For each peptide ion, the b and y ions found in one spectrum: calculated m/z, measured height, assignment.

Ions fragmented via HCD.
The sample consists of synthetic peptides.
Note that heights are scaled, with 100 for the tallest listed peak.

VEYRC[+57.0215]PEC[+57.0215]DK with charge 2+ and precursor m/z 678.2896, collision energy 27
```text
* 147.113, 18 = y1
* 229.118, 14 = b2
* 262.140, 14 = y2
* 422.170, 23 = y3
* 467.708, 2 = b7^2+
* 548.283, 7 = b4
* 564.234, 100 = y8^2+
* 605.237, 5 = b9^2+
* 628.755, 16 = y9^2+
* 648.266, 11 = y5
* 708.313, 12 = b5
* 805.366, 3 = b6
* 808.296, 5 = y6
* 934.409, 25 = b7
* 964.398, 4 = y7
* 1094.439, 10 = b8
* 1127.461, 10 = y8
* 1209.466, 28 = b9
```

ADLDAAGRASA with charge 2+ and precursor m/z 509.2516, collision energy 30
```text
* 177.087, 4 = y2
* 187.071, 26 = b2
* 300.155, 17 = b3
* 415.182, 15 = b4
* 416.220, 4 = y9^2+
* 461.247, 47 = y5
* 486.219, 10 = b5
* 532.284, 68 = y6
* 557.257, 3 = b6
* 603.321, 78 = y7
* 718.348, 100 = y8
* 770.379, 4 = b8
* 831.432, 19 = y9
* 841.416, 4 = b9
* 946.459, 3 = y10
```

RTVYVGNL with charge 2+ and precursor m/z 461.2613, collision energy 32
```text
* 132.102, 20 = y1
* 246.145, 7 = y2
* 258.156, 3 = b2
* 303.166, 2 = y3
* 310.182, 1 = b5^2+
* 338.692, 2 = b6^2+
* 357.224, 24 = b3
* 520.288, 100 = b4
* 619.356, 44 = b5
* 676.378, 52 = b6
* 790.421, 40 = b7
```

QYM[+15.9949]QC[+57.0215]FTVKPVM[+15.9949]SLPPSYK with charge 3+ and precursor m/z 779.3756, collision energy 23
```text
* 147.113, 5 = y1
* 292.129, 11 = b2
* 439.165, 9 = b3
* 567.223, 7 = b4
* 567.797, 54 = y10^2+
* 591.314, 62 = y5
* 631.844, 100 = y11^2+
* 681.378, 28 = y12^2+
* 704.398, 8 = y6
* 731.902, 80 = y13^2+
* 805.437, 68 = y14^2+
* 885.452, 66 = y15^2+
* 938.465, 9 = y8
* 949.481, 47 = y16^2+
* 1022.999, 50 = y17^2+
* 1134.586, 23 = y10
```

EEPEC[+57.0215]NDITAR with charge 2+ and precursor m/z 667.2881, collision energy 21
```text
* 246.156, 1 = y2
* 259.092, 4 = b2
* 347.204, 4 = y3
* 460.288, 1 = y4
* 538.245, 100 = y9^2+
* 575.315, 2 = y5
* 689.358, 3 = y6
* 849.388, 3 = y7
* 1075.484, 7 = y9
```

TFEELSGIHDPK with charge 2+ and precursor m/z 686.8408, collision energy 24
```text
* 147.113, 6 = y1
* 244.166, 100 = y2
* 249.123, 27 = b2
* 359.193, 8 = y3
* 378.166, 14 = b3
* 496.251, 9 = y4
* 498.261, 3 = y9^2+
* 507.209, 17 = b4
* 562.783, 26 = y10^2+
* 609.336, 2 = y5
* 620.293, 5 = b5
* 636.317, 13 = y11^2+
* 666.357, 15 = y6
* 707.325, 3 = b6
* 753.389, 42 = y7
* 764.346, 3 = b7
* 866.473, 26 = y8
* 877.430, 5 = b8
* 995.516, 28 = y9
* 1014.489, 8 = b9
* 1124.558, 48 = y10
* 1129.516, 84 = b10
```